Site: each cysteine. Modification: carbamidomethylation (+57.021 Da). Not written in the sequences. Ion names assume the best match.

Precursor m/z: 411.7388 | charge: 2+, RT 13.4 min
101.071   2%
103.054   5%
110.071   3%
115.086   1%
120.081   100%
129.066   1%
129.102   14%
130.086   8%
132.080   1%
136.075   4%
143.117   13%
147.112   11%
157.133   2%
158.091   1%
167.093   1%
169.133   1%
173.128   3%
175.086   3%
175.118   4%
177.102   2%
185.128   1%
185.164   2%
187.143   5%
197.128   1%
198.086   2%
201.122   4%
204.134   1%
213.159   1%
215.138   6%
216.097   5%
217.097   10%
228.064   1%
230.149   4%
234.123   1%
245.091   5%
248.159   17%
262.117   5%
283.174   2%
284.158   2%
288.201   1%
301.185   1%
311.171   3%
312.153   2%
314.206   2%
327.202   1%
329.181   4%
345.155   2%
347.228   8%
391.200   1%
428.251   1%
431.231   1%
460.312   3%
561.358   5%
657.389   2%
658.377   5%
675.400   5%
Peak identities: 147.11 y1 +K, 248.16 y2 +T, 347.23 y3 +V, 460.31 y4 +L, 561.36 y5 +T, 675.40 y6 +N, 262.12 b2 +FN, 129.10 y1-H2O, 130.09 y1-NH3, 230.15 y2-H2O, 657.39 y6-H2O, 658.38 y6-NH3, 245.09 b2-NH3, 345.16 b3-H2O, 234.12 a2, 173.13 internal VT-CO, 185.16 internal LV-CO, 187.14 internal TL-CO, 197.13 internal TL-H2O, 198.09 internal NT-H2O, 201.12 internal VT, 213.16 internal LV, 215.14 internal TL, 216.10 internal NT, 311.17 internal NTL-H2O, 314.21 internal TLV, 329.18 internal NTL, 428.25 internal NTLV, 120.08 immonium F
Best candidate: FNTLVTK, almost certain, 99%
Calculated monoisotopic mass: 821.4647 Da | Precursor mass error: -2.0 ppm | Cleavages seen: 6 of 6 | Residues the ladder does not order: none

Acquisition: Proteins were digested with trypsin. Note that the data were acquired on Q Exactive HF with HCD fragmentation.